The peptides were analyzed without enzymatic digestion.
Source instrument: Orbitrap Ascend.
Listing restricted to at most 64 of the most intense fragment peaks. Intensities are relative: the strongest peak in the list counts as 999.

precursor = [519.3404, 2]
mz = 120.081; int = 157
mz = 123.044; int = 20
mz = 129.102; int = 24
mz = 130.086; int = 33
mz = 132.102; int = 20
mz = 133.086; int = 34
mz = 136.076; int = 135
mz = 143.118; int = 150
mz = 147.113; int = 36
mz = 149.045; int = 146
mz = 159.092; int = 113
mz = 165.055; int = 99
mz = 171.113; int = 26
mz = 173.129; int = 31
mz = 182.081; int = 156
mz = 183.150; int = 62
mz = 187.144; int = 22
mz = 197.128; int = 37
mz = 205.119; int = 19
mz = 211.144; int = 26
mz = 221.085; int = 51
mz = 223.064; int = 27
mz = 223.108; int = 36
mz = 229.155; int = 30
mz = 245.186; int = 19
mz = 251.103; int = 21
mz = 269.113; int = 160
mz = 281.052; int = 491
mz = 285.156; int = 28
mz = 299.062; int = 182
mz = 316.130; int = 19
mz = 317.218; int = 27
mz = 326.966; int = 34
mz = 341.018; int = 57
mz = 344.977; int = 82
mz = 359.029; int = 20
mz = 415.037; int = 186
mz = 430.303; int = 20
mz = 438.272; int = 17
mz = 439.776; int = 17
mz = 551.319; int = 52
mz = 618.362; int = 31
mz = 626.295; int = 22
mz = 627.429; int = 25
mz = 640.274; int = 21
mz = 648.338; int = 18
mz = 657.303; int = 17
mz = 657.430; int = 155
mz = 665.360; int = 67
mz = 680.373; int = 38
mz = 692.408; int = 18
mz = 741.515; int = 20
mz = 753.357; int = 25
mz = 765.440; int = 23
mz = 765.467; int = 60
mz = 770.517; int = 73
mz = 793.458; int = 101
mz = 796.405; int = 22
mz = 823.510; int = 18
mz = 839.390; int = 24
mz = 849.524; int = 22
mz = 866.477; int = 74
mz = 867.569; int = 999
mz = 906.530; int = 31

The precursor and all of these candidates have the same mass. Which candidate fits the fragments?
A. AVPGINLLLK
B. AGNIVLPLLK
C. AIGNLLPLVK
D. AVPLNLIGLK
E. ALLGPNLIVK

It is D, AVPLNLIGLK. Count of matched b and y ions: 5 for A, 1 for B, 1 for C, 7 for D and 1 for E.

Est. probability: 0.99
Peak assignments:
ion	m/z
y8+	867.57
y6+	657.43
a2+	143.12
y7+	770.52
y1+	147.11
y1-NH3+	130.09
y3+	317.22
b2+	171.11
y1-H2O+	129.10
y4+	430.30
int. PLNL	438.27